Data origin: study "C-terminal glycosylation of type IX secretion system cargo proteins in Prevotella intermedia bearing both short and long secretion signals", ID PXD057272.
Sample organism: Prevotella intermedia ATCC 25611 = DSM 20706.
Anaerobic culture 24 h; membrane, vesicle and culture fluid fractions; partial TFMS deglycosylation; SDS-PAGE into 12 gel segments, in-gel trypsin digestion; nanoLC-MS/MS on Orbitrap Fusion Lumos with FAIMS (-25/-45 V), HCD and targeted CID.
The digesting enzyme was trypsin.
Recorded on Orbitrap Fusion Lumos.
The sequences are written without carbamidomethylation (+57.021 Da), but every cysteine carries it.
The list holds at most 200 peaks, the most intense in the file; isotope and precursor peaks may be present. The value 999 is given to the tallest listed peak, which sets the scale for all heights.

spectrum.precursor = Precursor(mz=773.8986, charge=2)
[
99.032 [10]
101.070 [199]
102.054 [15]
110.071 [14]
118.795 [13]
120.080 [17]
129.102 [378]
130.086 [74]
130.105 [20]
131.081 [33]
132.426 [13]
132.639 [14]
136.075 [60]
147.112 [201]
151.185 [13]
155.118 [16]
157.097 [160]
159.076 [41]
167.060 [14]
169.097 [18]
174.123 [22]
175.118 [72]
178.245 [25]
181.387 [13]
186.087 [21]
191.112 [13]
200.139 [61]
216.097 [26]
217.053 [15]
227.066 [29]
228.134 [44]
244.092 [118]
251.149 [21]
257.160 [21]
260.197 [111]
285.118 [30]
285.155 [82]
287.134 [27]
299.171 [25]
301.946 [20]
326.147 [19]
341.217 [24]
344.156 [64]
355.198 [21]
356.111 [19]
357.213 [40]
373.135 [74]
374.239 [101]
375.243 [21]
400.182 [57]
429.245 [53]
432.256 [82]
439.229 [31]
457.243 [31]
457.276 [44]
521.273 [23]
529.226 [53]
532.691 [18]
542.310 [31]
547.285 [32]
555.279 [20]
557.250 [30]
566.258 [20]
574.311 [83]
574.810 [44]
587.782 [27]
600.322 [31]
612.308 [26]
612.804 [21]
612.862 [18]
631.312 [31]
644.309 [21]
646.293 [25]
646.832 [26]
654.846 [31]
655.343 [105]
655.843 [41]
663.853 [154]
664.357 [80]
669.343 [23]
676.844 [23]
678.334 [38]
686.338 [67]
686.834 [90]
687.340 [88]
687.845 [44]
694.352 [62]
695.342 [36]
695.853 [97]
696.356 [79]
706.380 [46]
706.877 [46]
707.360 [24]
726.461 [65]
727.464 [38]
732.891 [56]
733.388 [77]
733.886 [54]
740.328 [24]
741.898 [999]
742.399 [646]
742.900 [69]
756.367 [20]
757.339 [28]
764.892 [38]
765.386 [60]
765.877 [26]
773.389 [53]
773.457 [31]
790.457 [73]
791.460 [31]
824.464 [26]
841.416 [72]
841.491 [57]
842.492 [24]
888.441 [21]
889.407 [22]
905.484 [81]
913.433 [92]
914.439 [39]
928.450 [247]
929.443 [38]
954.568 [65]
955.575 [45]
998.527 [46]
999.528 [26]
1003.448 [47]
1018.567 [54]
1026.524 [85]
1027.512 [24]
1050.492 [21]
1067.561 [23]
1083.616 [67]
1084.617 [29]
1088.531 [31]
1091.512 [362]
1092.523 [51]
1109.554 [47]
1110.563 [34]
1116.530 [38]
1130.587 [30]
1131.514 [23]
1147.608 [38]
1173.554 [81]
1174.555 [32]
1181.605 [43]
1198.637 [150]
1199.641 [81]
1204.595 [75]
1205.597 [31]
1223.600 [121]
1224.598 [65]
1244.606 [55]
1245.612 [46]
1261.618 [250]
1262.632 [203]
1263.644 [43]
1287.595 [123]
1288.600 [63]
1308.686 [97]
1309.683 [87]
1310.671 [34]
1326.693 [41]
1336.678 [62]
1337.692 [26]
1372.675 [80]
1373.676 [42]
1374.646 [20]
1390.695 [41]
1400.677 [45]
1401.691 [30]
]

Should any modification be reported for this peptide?
Reportable modification: yes; oxidation on M10.

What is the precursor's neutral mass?
1545.783 Da, obtained as 2 × (m/z − 1.00728).

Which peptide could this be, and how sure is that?
GVQDEIDRLM[Oxidation]NIK - high

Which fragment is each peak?
741.898,p-64(2+)
742.399,p-64(2+) isotope
129.102,a2
147.112,y1
101.070,immonium Q
157.097,b2
663.853,y11-64(2+)
1198.637,y10-64
1287.595,b11
1223.600,b11-64
260.197,y2
374.239,y3
695.853,y11(2+)
913.433,b8
1026.524,b9
574.311,y9(2+)
285.155,b3
1173.554,b10
1199.641,y10-64 isotope
905.484,y7
1372.675,y11-18
664.357,y11-64(2+) isotope
696.356,y11(2+) isotope
130.086,y1-17
373.135,internal-QDE
790.457,y6
742.900,p-64(2+) 2nd isotope
1083.616,y9-64
726.461,y6-64
954.568,y8-64
1224.598,b11-64 isotope
1288.600,b11 isotope
1336.678,b12-64
765.386,p-17(2+)
400.182,b4
841.491,y7-64
1018.567,y8
529.226,b5
1109.554,b10-64
998.527,a9
1400.677,b12
955.575,y8-64 isotope
574.810,y9(2+) isotope
457.276,y4-64
1373.676,y11-18 isotope
1390.695,y11
1326.693,y11-64
357.213,y3-17
914.439,b8 isotope
727.464,y6-64 isotope
764.892,p-18(2+)
1147.608,y9
1110.563,b10-64 isotope
1174.555,b10 isotope
791.460,y6 isotope
542.310,y9-64(2+)
1401.691,b12 isotope
1130.587,y9-17
1084.617,y9-64 isotope
757.339,b7
1337.692,b12-64 isotope
999.528,a9 isotope
842.492,y7-64 isotope
521.273,y4
375.243,y3 isotope
257.160,a3
644.309,b11(2+)
130.105,a2 isotope
102.054,immonium E
Likely interfering peptide: SAQGLYSFFDKER, 2+, precursor 774.38. Ions: b2 159.076, y1 175.118, b3 287.134, b4 344.156, y3 432.256, y4 547.285, y5 694.352, y6 841.416, y7 928.450, y8 1091.512, y9 1204.595, y10 1261.618